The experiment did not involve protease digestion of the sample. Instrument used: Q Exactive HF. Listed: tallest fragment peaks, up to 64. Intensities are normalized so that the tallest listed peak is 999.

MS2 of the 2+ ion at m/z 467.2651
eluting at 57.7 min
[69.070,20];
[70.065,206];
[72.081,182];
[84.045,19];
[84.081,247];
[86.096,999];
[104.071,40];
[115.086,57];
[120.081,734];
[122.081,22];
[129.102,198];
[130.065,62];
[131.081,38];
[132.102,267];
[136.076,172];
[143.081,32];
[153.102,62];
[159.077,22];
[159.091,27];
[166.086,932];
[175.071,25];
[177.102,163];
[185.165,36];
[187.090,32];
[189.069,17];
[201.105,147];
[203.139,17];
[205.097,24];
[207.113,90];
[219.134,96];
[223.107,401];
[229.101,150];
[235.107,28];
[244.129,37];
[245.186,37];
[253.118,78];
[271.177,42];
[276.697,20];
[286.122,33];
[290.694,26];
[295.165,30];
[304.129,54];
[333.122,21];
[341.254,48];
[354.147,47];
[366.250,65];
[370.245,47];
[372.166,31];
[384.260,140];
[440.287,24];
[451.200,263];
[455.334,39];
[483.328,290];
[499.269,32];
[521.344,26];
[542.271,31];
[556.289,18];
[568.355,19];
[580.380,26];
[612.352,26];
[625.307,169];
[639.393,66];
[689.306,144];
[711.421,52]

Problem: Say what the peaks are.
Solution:
mz,ion
166.086,y1 +F
223.107,y2 +G
354.147,y3 +M
451.200,y4 +P
143.081,b2 +AA
271.177,b3 +K
384.260,b4 +L
483.328,b5 +V
580.380,b6 +P
290.694,b6^2+
711.421,b7 +M
205.097,y2-H2O
366.250,b4-H2O
115.086,a2
455.334,a5
189.069,MG internal
201.105,PM-CO internal
229.101,PM internal
286.122,PMG internal
341.254,KLV internal
70.065,immonium P
72.081,immonium V
84.081,immonium K-NH3
86.096,immonium L/I
120.081,immonium F

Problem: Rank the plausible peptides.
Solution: AAKLVPMGF
Estimated confidence: 99%

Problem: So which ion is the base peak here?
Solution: Peak m/z 86.096 -> immonium L/I: the immonium ion of leucine or isoleucine.

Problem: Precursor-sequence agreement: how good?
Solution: Computed m/z 467.2650, giving +0.3 ppm error.

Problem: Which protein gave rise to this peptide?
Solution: DNA repair protein RAD51 homolog 1 (RAD51, Q06609, Homo sapiens), residues 78 to 86.